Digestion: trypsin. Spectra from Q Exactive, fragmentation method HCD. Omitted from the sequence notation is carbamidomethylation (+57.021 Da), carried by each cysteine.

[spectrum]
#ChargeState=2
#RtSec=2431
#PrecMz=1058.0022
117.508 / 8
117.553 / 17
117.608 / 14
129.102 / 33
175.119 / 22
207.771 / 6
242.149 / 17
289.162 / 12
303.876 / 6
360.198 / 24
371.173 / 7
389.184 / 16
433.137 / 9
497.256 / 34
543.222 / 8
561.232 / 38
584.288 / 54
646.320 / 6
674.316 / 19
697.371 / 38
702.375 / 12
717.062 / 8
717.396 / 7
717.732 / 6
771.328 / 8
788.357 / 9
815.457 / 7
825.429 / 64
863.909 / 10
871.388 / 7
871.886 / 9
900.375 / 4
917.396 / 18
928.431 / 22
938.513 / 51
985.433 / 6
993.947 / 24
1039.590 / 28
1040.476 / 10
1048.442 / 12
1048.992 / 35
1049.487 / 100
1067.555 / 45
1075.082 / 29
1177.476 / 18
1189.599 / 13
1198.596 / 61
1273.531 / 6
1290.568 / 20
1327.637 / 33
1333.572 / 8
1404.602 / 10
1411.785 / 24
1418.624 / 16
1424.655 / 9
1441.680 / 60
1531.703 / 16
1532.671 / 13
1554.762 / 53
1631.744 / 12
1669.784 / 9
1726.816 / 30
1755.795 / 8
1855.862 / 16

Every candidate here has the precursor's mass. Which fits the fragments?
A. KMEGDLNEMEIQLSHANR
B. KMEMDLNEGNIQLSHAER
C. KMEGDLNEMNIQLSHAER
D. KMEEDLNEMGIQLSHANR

Candidate A.

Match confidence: 99%
Explained peaks: 1049.49 parent-NH3 2+, 825.43 y7, 1198.60 y10, 1441.68 y12, 584.29 y5, 1554.76 y13, 938.51 y8, 1067.56 y9, 561.23 b5, 697.37 y6, 1048.99 parent-H2O 2+, 497.26 y4, 1327.64 y11, 1726.82 y15, 993.95 y17 2+, 360.20 y3, 175.12 y1, 928.43 y16 2+, 1290.57 b11, 674.32 b6, 917.40 b8, 1177.48 b10, 242.15 IQ internal, 389.18 b3, 1418.62 b12, 1855.86 y16, 1531.70 b13, 289.16 y2, 1048.44 b9, 863.91 y15 2+, 788.36 b7, 433.14 MEGD internal, 1424.66 y12-NH3, 1669.78 y14, 771.33 b7-NH3, 543.22 b5-H2O, 1755.80 b15, 371.17 b3-H2O, 1273.53 b11-NH3, 646.32 a6, 985.43 y17-NH3 2+, 900.38 b8-NH3